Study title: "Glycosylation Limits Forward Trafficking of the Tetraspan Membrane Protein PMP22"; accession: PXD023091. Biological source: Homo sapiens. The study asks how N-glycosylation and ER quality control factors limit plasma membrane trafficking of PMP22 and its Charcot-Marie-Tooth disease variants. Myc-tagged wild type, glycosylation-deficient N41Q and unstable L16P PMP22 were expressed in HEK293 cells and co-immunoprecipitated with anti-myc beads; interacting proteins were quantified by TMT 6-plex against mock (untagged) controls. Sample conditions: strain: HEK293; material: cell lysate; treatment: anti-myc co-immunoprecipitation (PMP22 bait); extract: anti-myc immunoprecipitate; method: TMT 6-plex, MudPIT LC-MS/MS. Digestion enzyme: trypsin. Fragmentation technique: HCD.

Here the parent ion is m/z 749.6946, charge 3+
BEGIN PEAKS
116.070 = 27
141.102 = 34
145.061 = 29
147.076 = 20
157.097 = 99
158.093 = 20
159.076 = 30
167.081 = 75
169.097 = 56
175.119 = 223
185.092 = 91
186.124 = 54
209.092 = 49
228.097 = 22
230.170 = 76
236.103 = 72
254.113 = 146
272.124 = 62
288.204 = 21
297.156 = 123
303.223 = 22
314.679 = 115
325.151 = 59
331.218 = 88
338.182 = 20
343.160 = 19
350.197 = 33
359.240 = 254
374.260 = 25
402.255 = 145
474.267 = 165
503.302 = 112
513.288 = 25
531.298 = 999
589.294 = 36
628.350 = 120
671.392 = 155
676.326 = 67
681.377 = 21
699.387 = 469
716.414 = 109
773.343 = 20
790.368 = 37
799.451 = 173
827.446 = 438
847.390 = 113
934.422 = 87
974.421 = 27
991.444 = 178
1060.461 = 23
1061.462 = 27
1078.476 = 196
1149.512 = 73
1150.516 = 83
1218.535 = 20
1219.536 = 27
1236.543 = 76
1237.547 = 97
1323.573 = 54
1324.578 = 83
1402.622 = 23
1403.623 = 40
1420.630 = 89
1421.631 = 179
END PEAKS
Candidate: [TMT6plex]-TAEPAQPSSASGSGNSDDAIR
Chance of being right: 0.99
PTMs: a TMT 6/10/11-plex tag on the N-terminus | Formula: C87[13C]4H148N27[15N]O38 | Intensity explained: 88% | Bonds covered: 20 of 20 | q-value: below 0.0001 | From protein: Homeobox protein cut-like 1 (CUX1, P39880) | Residues the ladder does not order: none
Fragment annotation:
BEGIN PEAKS
116.070 = 27 unknown
141.102 = 34 internal-PA-CO
145.061 = 29 internal-SG
147.076 = 20 unknown
157.097 = 99 internal-PS-CO
158.093 = 20 y1-NH3
159.076 = 30 internal-SA
167.081 = 75 internal-PS-H2O
169.097 = 56 internal-PA
175.119 = 223 y1
185.092 = 91 internal-PS
186.124 = 54 unknown
209.092 = 49 unknown
228.097 = 22 unknown
230.170 = 76 intact tag
236.103 = 72 unknown
254.113 = 146 internal-PSS-H2O
272.124 = 62 internal-PSS
288.204 = 21 y2
297.156 = 123 internal-PAQ
303.223 = 22 a1
314.679 = 115 unknown
325.151 = 59 unknown
331.218 = 88 b1
338.182 = 20 unknown
343.160 = 19 internal-PSSA
350.197 = 33 unknown
359.240 = 254 y3
374.260 = 25 a2
402.255 = 145 b2
474.267 = 165 y4
503.302 = 112 a3
513.288 = 25 b3-H2O
531.298 = 999 b3
589.294 = 36 y5
628.350 = 120 b4
671.392 = 155 a5
676.326 = 67 y6
681.377 = 21 b5-H2O
699.387 = 469 b5
716.414 = 109 unknown
773.343 = 20 y7-NH3
790.368 = 37 y7
799.451 = 173 a6
827.446 = 438 b6
847.390 = 113 y8
934.422 = 87 y9
974.421 = 27 y10-NH3
991.444 = 178 y10
1060.461 = 23 y11-H2O
1061.462 = 27 y11-H2O+i
1078.476 = 196 y11
1149.512 = 73 y12
1150.516 = 83 y12+i
1218.535 = 20 y13-H2O
1219.536 = 27 y13-H2O+i
1236.543 = 76 y13
1237.547 = 97 y13+i
1323.573 = 54 y14
1324.578 = 83 y14+i
1402.622 = 23 y15-H2O
1403.623 = 40 y15-H2O+i
1420.630 = 89 y15
1421.631 = 179 unknown
END PEAKS